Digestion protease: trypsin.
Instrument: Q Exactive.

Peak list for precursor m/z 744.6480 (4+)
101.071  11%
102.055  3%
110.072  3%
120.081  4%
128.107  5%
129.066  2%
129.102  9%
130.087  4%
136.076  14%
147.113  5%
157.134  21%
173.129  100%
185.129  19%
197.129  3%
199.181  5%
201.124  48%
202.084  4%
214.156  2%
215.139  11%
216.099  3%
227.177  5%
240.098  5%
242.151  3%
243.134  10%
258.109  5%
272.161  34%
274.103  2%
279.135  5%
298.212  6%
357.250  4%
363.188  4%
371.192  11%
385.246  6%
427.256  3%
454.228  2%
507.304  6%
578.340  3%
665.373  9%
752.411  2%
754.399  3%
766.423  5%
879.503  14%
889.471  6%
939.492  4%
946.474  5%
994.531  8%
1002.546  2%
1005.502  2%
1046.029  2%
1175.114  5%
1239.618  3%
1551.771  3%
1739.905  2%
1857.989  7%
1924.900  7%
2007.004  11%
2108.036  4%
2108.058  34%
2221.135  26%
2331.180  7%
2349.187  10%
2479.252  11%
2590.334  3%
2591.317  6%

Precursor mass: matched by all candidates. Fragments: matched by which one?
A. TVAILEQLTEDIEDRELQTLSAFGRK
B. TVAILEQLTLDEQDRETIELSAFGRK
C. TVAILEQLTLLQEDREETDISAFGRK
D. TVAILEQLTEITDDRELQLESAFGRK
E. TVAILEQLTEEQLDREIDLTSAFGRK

The answer is E.

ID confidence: 99%
Fragment matches: a2 (173.129), b2 (201.124), y18 (2108.058), b3 (272.161), y19 (2221.135), internal AI-CO (157.134), internal AI (185.129), y8 (879.503), immonium Q (101.071), internal LT (215.139), y17 (2007.004), internal LEQ (371.192), y20 (2349.187), internal LE (243.134), y6 (665.373), y1-H2O (129.102), y9 (994.531), y20-H2O (2331.180), y4 (507.304), b4 (385.246), y22 (2591.317), internal AIL (298.212), internal IL-CO (199.181), internal EQ (258.109), y20++ (1175.114), y1 (147.113), internal IL (227.177), y7 (766.423), internal EQ-H2O (240.098), y16++ (939.492), immonium F (120.081), y1-NH3 (130.087), a4 (357.250), y21++ (1239.618), internal LT-H2O (197.129), immonium E (102.055), y5 (578.340), y13++ (754.399), internal QL (242.151), internal AILE (427.256), b15 (1739.905), y18-NH3++ (1046.029), internal QL-CO (214.156)